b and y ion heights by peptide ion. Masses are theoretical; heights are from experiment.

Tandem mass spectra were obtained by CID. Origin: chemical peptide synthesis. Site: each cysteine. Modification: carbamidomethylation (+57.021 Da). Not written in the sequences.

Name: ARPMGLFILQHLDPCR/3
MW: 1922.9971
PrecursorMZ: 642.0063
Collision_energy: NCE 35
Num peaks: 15
399.190 36 y6^2
432.202 535 y3
443.752 36 b8^2
547.229 71 y4
626.344 36 b6
632.853 107 b11^2
660.313 107 y5
689.395 71 b12^2
746.908 999 b13^2
773.413 71 b7
797.372 143 y6
848.937 71 y14^2
886.497 107 b8
999.581 71 b9
1127.639 107 b10

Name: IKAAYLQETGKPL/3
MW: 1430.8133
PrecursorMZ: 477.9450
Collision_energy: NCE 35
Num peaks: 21
229.155 307 y2
242.186 307 b2
258.163 154 y5^2
313.223 77 b3
330.708 230 b6^2
384.261 154 b4
386.714 384 y7^2
394.737 999 b7^2
414.271 615 y4
443.256 230 y8^2
459.258 615 b8^2
509.782 538 b9^2
515.319 692 y5
524.787 230 y9^2
547.324 307 b5
595.824 230 y11^2
602.340 461 b11^2
644.361 845 y6
659.872 77 y12^2
660.408 538 b6
788.466 154 b7

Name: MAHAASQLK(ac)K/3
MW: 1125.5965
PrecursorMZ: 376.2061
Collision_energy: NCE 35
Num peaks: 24
147.113 40 y1
203.085 40 b2
206.094 10 b4^2
215.655 80 y3^2
241.613 130 b5^2
279.684 80 y4^2
285.129 80 b6^2
317.218 360 y2
323.200 190 y5^2
340.144 470 b3
349.158 270 b7^2
358.719 80 y6^2
394.237 20 y7^2
405.700 90 b8^2
411.181 40 b4
430.302 999 y3
462.767 80 y8^2
482.218 210 b5
490.753 130 b9^2
498.285 799 y9^2
558.361 110 y4
569.250 100 b6
645.393 80 y5
697.309 70 b7

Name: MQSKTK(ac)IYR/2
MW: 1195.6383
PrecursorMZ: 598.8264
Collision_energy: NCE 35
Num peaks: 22
175.119 60 y1
260.106 150 b2
311.190 70 y4^2
338.182 160 y2
347.138 90 b3
373.697 10 b6^2
425.761 50 y6^2
430.239 30 b7^2
451.266 100 y3
469.277 420 y7^2
475.233 60 b4
511.771 60 b8^2
533.306 240 y8^2
576.281 350 b5
621.372 160 y4
722.420 609 y5
746.387 30 b6
850.515 220 y6
859.471 90 b7
937.547 999 y7
1022.534 250 b8
1065.605 30 y8

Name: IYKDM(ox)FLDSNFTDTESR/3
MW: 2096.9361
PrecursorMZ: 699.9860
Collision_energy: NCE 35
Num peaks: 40
262.151 150 y2
277.155 70 b2
304.138 30 y5^2
354.662 30 y6^2
391.194 110 y3
405.250 50 b3
407.694 30 b6^2
428.196 50 y7^2
464.236 90 b7^2
485.217 20 y8^2
492.241 390 y4
520.277 180 b4
521.749 240 b8^2
528.733 10 y9^2
565.265 150 b9^2
586.247 50 y10^2
607.268 659 y5
622.287 220 b10^2
642.789 50 y11^2
667.312 90 b5
708.316 999 y6
716.323 40 y12^2
746.345 200 b12^2
789.841 60 y13^2
803.858 200 b13^2
814.380 180 b6
847.354 50 y14^2
854.382 70 b14^2
855.384 559 y7
911.402 280 y15^2
918.903 70 b15^2
927.464 130 b7
962.419 20 b16^2
969.427 140 y8
992.933 120 y16^2
1042.491 140 b8
1056.459 150 y9
1129.523 50 b9
1171.486 120 y10
1243.566 50 b10

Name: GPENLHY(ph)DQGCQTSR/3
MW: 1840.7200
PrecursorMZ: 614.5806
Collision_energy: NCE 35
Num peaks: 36
175.119 20 y1
262.151 80 y2
284.124 60 b3
324.659 30 b6^2
326.148 70 y5^2
354.658 100 y6^2
363.199 240 y3
398.167 40 b4
418.688 70 y7^2
446.173 30 b7^2
476.201 50 y8^2
491.257 470 y4
503.687 430 b8^2
511.251 70 b5
567.716 390 b9^2
596.227 999 b10^2
597.716 160 y9^2
648.310 90 b6
651.288 250 y5
666.245 190 y10^2
676.242 100 b11^2
708.309 629 y6
722.787 220 y11^2
740.272 140 b12^2
779.809 240 y12^2
790.795 100 b13^2
834.311 60 b14^2
836.368 200 y7
844.330 170 y13^2
891.340 40 b7
892.857 20 y14^2
951.395 50 y8
1006.367 90 b8
1134.425 90 b9
1191.447 40 b10
1194.425 10 y9

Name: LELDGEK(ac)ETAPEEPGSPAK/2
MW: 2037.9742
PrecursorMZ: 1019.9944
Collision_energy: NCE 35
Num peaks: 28
315.203 40 y3
471.245 20 b4
556.309 290 y6
657.309 50 b6
677.822 10 b12^2
685.352 60 y7
784.876 20 y15^2
814.394 20 y8
827.415 60 b7
842.389 20 y16^2
898.931 70 y17^2
911.447 999 y9
946.942 40 b18^2
956.457 180 b8
963.452 30 y18^2
982.484 210 y10
1057.505 80 b9
1083.532 190 y11
1128.542 400 b10
1212.574 100 y12
1225.595 10 b11
1354.637 50 b12
1382.680 100 y13
1483.680 170 b13
1568.744 30 y15
1683.771 10 y16
1724.786 50 b16
1892.876 20 b18

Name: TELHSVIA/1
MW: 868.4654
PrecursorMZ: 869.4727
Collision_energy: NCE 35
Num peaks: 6
481.241 80 b4
526.298 60 y5
568.273 120 b5
639.382 150 y6
667.341 679 b6
780.425 999 b7

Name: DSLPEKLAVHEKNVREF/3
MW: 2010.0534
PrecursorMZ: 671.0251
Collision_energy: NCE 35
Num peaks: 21
451.230 34 y3
461.243 34 y7^2
529.773 85 y8^2
545.798 51 b10^2
550.298 51 y4
579.307 34 y9^2
610.320 102 b11^2
614.825 68 y10^2
664.341 51 y5
671.367 17 y11^2
674.367 34 b12^2
735.415 288 y12^2
792.436 169 y6
799.936 152 y13^2
848.462 999 y14^2
854.462 17 b8
905.005 85 y15^2
921.479 119 y7
923.495 34 b16^2
953.530 51 b9
1058.538 51 y8

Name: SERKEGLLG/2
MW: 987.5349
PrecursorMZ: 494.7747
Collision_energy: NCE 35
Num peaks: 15
189.123 150 y2
217.082 50 b2
315.664 20 b5^2
344.175 30 b6^2
373.183 60 b3
386.737 420 y7^2
400.717 250 b7^2
451.259 20 y8^2
457.259 999 b8^2
501.278 90 b4
616.366 30 y6
630.321 120 b5
687.342 60 b6
772.468 40 y7
800.426 310 b7

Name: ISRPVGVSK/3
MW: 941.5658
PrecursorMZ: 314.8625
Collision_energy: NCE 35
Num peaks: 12
201.123 48 b2
234.145 24 y2
277.176 71 b5^2
293.682 24 y6^2
305.687 36 b6^2
333.213 12 y3
355.221 36 b7^2
357.224 12 b3
371.732 333 y7^2
390.235 107 y4
398.737 24 b8^2
415.248 999 y8^2

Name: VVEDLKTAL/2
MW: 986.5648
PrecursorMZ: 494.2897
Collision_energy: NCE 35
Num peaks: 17
199.144 240 b2
203.139 20 y2
304.187 30 y3
328.187 60 b3
395.221 40 y7^2
428.742 50 b8^2
432.282 100 y4
443.214 50 b4
444.755 70 y8^2
545.366 70 y5
556.298 90 b5
660.393 200 y6
684.393 180 b6
785.440 30 b7
789.435 999 y7
856.477 170 b8
888.504 40 y8